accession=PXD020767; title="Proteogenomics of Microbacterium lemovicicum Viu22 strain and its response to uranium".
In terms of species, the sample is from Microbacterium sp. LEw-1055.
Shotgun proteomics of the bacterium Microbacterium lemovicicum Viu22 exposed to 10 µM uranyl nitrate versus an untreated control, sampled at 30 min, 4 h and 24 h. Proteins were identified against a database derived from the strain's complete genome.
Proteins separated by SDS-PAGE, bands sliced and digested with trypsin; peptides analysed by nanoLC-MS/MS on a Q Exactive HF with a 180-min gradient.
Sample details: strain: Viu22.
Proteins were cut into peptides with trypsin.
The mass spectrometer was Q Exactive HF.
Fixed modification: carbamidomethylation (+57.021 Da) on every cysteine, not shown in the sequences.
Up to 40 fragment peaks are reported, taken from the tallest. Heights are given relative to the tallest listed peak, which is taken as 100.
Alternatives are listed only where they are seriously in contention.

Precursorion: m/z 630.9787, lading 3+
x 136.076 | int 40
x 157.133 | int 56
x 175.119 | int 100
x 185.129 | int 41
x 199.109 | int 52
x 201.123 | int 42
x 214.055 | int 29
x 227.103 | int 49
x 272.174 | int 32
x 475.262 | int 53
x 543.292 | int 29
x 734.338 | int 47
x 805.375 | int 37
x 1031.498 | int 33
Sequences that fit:
1. ALAGFGLTEPEAGSDAGATR	high, 90%
Formula: C80H127N23O30
Theoretical neutral mass: 1889.9119 Da
Observed mass: 1889.914 Da
Assignments:
175.12: y(1)
475.26: y(5)
734.34: y(8)
805.38: y(9)
185.13: b(2)
157.13: a(2)
199.11: internal EP-CO
227.10: internal EP